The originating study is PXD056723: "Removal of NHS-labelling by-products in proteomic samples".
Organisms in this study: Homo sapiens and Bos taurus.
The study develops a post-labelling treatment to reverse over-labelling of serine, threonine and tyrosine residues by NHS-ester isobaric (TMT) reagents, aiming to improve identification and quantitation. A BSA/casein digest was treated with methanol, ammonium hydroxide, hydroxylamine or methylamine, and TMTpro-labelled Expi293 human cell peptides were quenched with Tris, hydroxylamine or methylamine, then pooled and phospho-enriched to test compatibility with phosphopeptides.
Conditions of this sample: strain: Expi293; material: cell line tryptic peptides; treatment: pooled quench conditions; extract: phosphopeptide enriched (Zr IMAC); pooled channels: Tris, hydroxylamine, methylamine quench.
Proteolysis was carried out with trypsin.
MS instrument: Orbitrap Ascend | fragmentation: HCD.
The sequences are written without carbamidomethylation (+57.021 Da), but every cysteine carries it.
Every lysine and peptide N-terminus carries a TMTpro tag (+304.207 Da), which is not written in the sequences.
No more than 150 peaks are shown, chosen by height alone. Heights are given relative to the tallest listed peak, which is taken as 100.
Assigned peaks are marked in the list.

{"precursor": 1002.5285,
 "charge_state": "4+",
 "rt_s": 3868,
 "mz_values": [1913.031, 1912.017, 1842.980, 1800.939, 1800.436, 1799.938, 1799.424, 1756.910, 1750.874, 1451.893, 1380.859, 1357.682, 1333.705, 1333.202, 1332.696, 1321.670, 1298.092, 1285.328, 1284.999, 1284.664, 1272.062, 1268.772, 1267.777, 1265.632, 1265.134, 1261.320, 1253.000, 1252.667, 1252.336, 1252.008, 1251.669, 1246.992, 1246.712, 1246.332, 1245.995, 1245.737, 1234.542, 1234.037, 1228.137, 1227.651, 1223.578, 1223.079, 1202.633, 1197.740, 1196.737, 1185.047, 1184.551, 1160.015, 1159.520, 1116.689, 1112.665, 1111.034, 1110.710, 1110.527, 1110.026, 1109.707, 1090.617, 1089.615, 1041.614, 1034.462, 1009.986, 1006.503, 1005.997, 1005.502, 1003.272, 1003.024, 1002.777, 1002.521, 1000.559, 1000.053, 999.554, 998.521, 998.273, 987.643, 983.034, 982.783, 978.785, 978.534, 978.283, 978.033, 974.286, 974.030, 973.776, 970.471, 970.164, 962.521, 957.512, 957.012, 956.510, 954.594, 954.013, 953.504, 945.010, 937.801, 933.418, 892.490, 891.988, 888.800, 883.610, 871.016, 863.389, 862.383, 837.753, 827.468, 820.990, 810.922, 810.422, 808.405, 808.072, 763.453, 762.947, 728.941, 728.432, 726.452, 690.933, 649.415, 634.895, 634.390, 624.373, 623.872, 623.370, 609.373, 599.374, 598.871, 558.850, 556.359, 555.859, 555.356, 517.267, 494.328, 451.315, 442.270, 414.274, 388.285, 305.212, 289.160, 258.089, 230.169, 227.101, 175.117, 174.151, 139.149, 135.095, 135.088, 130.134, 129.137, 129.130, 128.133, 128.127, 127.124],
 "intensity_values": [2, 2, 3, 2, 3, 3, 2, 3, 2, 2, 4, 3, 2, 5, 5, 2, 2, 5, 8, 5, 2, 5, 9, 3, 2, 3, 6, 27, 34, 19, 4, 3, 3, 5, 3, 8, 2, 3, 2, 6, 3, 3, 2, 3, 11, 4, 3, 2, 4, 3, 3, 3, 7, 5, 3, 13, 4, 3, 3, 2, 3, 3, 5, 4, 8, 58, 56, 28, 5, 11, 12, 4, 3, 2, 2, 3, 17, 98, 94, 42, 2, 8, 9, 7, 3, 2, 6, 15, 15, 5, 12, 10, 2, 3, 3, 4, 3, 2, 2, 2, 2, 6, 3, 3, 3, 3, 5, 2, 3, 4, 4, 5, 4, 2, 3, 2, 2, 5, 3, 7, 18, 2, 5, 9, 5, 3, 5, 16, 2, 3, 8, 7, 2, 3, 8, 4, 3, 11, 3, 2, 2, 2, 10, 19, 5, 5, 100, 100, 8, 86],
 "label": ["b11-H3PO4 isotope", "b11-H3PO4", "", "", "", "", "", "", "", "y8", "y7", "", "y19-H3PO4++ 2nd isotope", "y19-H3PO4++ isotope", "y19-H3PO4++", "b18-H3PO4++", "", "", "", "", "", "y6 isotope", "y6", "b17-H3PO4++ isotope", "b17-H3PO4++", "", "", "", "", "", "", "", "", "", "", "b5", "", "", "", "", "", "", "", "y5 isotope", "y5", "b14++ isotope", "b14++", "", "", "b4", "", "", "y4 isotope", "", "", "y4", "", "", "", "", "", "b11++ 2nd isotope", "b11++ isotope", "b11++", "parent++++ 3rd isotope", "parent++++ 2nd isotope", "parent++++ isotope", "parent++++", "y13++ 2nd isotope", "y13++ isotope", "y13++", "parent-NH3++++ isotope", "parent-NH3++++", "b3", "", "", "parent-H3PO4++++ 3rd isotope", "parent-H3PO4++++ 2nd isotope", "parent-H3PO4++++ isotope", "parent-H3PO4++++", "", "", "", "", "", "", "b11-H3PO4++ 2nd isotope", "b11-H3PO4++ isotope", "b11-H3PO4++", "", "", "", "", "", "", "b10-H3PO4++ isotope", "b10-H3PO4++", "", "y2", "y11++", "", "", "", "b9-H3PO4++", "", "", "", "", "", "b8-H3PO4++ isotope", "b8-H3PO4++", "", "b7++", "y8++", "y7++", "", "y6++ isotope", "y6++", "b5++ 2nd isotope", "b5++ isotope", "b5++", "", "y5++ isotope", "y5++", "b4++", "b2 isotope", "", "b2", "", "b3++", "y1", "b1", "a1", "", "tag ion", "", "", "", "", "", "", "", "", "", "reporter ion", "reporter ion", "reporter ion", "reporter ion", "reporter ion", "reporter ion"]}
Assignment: HIKEEPLS[Phospho]EEEPCTSTAIASPEKK [99%]
PTMs: phosphorylation on S8
Calculated mass: 4006.1116 Da
Precursor error: -6.7 ppm
Share of listed intensity explained: 73%
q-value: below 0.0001
Taxon: Homo sapiens
Precursor neutral mass: 4006.085 Da